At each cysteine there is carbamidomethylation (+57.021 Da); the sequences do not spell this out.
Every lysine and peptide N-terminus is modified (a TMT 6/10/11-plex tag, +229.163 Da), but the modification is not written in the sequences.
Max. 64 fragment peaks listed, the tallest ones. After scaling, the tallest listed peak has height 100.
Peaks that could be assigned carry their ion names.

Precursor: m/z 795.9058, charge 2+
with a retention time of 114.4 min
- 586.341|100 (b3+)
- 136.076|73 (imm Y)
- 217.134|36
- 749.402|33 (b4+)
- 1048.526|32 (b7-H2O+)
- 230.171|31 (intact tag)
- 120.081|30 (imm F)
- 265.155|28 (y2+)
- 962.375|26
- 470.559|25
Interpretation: IQDYVMSYPFV
ID confidence: 0.65
Other candidates: something unlisted, 0.35
Observed mass: 1589.797 Da

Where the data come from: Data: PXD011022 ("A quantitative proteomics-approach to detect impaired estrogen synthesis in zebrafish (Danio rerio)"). This one is from Danio rerio. Sample conditions: material: liver; time: 21 days exposure. Proteolysis: trypsin. Measured on Q Exactive.